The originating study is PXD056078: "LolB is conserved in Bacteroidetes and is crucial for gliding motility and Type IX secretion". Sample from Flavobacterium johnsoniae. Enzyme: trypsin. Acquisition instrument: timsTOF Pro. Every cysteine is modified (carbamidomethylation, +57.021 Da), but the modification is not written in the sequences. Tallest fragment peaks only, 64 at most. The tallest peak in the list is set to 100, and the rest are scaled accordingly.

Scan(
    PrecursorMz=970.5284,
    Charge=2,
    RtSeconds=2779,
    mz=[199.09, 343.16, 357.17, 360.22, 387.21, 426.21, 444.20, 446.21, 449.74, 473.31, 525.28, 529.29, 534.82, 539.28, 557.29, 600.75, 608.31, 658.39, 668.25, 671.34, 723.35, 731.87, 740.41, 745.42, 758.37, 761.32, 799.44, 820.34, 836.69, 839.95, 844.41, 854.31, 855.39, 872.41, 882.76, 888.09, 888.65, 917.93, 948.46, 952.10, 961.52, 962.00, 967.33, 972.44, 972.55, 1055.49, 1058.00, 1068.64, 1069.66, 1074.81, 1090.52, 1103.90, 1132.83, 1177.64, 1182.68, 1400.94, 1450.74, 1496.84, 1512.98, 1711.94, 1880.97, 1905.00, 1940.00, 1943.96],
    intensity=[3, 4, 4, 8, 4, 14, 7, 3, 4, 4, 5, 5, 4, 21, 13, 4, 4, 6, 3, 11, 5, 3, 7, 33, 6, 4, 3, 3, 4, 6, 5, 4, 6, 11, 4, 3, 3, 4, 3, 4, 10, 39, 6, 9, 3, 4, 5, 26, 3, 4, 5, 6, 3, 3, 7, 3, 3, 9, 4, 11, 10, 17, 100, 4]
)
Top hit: DINTINSNPLLSNAIGGVK 99%
PTMs: none
Elemental formula: C83H142N24O29
Calculated mass: 1939.0375 Da
Mass error: +2.5 ppm
Bond coverage: 11 of 18
Labelled peaks: 962.00 = p-NH3++; 745.42 = y8; 1068.64 = y11; 539.28 = b5-H2O; 557.29 = b5; 1711.94 = y17; 671.34 = b6; 872.41 = b8; 961.52 = p-H2O++; 1496.84 = y15; 360.22 = y4; 444.20 = b4; 1182.68 = y12; 740.41 = y15-NH3++; 758.37 = b7; 855.39 = b8-NH3; 658.39 = y7; 844.41 = a8; 529.29 = a5; 343.16 = b3; 534.82 = y11++; 473.31 = y5; 799.44 = y16++; 1450.74 = b14-NH3; 1177.64 = b11-H2O